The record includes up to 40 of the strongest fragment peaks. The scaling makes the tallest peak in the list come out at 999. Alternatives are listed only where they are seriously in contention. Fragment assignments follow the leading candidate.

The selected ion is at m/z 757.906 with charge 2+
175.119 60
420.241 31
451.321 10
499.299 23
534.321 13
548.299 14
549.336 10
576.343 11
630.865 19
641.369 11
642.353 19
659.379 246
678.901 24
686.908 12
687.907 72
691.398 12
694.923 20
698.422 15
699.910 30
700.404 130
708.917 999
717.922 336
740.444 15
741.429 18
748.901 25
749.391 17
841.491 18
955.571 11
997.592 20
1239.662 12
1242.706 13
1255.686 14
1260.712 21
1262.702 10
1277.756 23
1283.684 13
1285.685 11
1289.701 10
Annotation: 175.12 -> y1 +R, 548.30 -> y8^2, 420.24 -> b1 +[TMTpro]-D, 576.34 -> b2 +R, 741.43 -> y6-NH3, 841.49 -> y7-H3PO4, 997.59 -> y8-H3PO4, 499.30 -> y8-H3PO4^2, 659.38 -> b3-H3PO4, 1242.71 -> b8-H3PO4, 708.92 -> precursor-H3PO4^2, 748.90 -> precursor-H2O^2, 749.39 -> precursor-NH3^2
Call: [TMTpro]-DRT[Phospho]PPLLYR (99%)
Formula: C59[13C]7H109N16[15N]2O20P
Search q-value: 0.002
Order not shown by the fragments: T3-Y8

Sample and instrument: The sample was taken from Homo sapiens. Recorded for this sample: run type: fraction series; extract: Fe-NTA phosphopeptide enrichment; fraction: 18. Proteolytic enzyme: trypsin. Instrument: Orbitrap Ascend (fragmentation by HCD).